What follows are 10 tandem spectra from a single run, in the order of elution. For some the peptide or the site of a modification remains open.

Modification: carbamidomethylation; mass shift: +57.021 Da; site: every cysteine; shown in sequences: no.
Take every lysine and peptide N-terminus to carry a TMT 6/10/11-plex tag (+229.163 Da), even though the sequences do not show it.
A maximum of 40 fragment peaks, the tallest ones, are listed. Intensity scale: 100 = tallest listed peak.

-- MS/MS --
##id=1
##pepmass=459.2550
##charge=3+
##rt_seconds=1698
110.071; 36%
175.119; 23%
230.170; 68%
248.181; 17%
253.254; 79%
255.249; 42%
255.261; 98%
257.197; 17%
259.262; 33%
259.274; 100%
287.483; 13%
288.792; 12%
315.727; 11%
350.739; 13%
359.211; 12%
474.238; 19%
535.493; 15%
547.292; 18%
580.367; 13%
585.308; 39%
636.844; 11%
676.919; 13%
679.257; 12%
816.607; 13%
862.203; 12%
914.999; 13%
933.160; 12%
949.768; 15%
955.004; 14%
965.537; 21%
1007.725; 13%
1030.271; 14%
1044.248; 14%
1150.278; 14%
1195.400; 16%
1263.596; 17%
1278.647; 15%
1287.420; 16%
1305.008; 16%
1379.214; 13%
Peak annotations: none made
Leading candidate: no reliable match

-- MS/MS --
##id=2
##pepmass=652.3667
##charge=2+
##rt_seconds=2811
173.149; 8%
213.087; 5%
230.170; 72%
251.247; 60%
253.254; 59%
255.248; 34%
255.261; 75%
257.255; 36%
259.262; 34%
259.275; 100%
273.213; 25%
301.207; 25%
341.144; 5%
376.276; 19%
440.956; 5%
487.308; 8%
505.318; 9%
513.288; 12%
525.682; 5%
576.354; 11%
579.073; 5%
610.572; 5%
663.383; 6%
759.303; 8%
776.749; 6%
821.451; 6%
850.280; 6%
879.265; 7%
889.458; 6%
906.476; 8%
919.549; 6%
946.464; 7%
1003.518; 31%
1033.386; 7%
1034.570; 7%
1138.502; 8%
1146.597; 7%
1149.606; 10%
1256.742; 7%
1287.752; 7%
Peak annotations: 376.276 [y1 +K]; 505.318 [y2 +E]; 576.354 [y3 +A]; 663.383 [y4 +S]; 906.476 [y6 +DQ]; 1003.518 [y7 +P]; 301.207 [b1 +A]; 513.288 [b3 +PD]; 487.308 [y2-18]; 889.458 [y6-17]; 273.213 [a1]; 341.144 [int. PDQ]; 230.170 [intact tag]
Leading candidate: APDQSAEK
Certainty: 0.98
Competing matches: none close
Calculated monoisotopic mass: 1302.7185 Da | Backbone bonds with an ion: 7 of 7

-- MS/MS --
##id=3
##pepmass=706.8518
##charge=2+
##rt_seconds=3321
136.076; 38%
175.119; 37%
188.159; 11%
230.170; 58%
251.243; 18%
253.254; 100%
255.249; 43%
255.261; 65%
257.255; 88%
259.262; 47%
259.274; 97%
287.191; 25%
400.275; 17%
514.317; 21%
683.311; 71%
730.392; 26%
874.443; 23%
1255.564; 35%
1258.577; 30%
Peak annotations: 175.119 [y1 +R]; 683.311 [y6]; 287.191 [b1 +G]; 400.275 [b2 +L]; 514.317 [b3 +N]; 730.392 [b5 +TD]; 874.443 [b7 +SG]; 136.076 [Imm-Y]; 230.170 [intact tag]
Leading candidate: GLNTDSGNYSR
Certainty: 0.95
Competing matches: none close
Calculated monoisotopic mass: 1411.6895 Da | Backbone bonds with an ion: 6 of 10

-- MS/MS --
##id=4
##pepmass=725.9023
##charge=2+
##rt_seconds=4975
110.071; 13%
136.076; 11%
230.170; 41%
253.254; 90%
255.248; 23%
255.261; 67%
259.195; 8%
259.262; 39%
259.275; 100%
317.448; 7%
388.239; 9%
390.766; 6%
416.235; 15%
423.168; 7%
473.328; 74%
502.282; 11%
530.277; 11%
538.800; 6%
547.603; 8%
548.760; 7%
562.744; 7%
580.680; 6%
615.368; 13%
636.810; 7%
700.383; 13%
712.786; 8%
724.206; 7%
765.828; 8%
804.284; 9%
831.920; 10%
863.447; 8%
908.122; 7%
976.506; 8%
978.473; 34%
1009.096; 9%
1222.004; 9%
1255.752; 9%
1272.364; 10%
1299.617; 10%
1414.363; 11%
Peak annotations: 473.328 [y2 +PK]; 416.235 [b2 +GE]; 530.277 [b3 +N]; 700.383 [b5 +LG]; 863.447 [b6 +Y]; 978.473 [b7 +D]; 259.195 [a1]; 388.239 [a2]; 502.282 [a3]; 136.076 [Imm-Y]; 230.170 [intact tag]
Leading candidate: GENLGYDPK
Certainty: 0.75
Competing matches: none close

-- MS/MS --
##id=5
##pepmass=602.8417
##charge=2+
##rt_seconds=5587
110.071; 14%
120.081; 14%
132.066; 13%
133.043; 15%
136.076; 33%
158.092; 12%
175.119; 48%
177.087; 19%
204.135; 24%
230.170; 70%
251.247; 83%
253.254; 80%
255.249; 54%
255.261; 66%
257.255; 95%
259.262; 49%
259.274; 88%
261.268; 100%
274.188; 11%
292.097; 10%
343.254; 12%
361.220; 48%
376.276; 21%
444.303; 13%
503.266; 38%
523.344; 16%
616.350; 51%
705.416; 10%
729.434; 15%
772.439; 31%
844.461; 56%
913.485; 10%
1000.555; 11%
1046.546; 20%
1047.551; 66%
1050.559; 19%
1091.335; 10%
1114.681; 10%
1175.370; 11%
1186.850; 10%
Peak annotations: 175.119 [y1 +R]; 274.188 [y2 +V]; 361.220 [y3 +S]; 503.266 [b3 +GSE]; 616.350 [b4 +L]; 729.434 [b5 +L]; 844.461 [b6 +D]; 158.092 [y1-17]; 913.485 [b7-18]; 230.170 [intact tag]
Leading candidate: GSELLDSVR
Certainty: 0.90
Competing matches: none close
Calculated monoisotopic mass: 1203.6662 Da | Backbone bonds with an ion: 6 of 8

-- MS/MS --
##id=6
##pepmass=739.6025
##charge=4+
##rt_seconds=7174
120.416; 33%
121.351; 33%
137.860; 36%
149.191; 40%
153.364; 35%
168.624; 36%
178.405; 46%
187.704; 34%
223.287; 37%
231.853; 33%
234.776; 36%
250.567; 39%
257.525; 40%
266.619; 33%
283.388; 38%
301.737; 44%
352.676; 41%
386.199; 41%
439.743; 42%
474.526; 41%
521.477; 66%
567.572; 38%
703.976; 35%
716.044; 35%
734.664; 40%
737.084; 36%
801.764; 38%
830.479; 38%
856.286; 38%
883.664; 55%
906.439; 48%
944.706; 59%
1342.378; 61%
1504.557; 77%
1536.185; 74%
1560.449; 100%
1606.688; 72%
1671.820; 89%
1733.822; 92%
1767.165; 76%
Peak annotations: none made
Leading candidate: no confident match

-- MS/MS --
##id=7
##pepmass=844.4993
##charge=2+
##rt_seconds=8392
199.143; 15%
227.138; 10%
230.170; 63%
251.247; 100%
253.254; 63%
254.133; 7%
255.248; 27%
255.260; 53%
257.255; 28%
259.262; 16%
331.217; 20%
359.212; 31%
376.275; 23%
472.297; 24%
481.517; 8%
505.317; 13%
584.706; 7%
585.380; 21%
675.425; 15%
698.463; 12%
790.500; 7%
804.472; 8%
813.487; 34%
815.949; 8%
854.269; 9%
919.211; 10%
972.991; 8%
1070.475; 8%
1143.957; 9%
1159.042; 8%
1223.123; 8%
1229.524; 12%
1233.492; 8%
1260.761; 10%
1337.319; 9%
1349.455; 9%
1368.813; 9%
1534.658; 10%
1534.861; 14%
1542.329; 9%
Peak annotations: 376.275 [y1 +K]; 505.317 [y2 +E]; 675.425 [y4 +GI]; 804.472 [y5 +E]; 359.212 [b1 +E]; 472.297 [b2 +L]; 585.380 [b3 +L]; 698.463 [b4 +I]; 813.487 [b5 +D]; 331.217 [a1]; 230.170 [intact tag]
Leading candidate: ELLIDAEGIEK
Certainty: 0.99
Competing matches: none close
Calculated monoisotopic mass: 1686.9809 Da | Backbone bonds with an ion: 9 of 10

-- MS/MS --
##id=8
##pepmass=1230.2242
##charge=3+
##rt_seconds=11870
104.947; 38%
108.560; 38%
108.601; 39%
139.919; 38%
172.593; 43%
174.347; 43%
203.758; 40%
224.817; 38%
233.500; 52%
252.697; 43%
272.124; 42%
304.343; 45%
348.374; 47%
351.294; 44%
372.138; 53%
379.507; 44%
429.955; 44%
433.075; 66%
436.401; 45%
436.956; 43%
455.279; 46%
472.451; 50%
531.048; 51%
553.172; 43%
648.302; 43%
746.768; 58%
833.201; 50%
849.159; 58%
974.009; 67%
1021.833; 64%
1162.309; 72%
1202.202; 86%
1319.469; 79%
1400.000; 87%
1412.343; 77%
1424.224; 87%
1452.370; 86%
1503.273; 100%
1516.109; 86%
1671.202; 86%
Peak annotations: none made
Leading candidate: none found

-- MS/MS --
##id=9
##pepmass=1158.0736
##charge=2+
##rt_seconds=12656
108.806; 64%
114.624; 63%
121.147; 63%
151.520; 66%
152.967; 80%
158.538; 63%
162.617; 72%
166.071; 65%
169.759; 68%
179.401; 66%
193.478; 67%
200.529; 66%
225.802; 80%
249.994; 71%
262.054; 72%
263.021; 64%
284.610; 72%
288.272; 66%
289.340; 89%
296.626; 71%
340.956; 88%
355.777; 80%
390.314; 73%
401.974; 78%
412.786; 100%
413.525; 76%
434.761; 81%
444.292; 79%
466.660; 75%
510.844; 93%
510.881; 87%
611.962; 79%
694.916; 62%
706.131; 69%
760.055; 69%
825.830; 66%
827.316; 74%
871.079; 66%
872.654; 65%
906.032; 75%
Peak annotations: none made
Leading candidate: none found

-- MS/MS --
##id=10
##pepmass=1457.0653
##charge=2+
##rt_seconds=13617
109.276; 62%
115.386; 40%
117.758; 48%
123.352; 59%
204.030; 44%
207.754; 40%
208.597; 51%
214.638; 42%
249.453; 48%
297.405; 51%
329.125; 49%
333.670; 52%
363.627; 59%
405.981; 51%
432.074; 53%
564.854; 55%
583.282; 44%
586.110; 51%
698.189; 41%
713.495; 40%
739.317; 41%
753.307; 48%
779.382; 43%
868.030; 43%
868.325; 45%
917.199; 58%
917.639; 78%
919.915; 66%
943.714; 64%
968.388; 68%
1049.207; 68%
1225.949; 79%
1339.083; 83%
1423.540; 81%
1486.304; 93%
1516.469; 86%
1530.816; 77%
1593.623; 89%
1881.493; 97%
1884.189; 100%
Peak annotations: none made
Leading candidate: no reliable match

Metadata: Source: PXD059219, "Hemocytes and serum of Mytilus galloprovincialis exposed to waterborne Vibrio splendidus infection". Sampled organism(s): Mytilus galloprovincialis. Hemolymph pools centrifuged into hemocytes and serum; urea/thiourea/CHAPS lysis, acetone precipitation, TCEP/IAA, trypsin digestion; TMT-10plex labelling (5 control, 5 infected), high-pH reversed-phase fractionation into 8 fractions; nanoLC-MS/MS on LTQ-Orbitrap Elite. The sample: run type: fraction series; material: hemocytes; tmt mix: 5 control and 5 Vibrio splendidus infected pools; fraction: high pH fraction 3. Protease: trypsin. The measurements were made on LTQ Orbitrap Elite.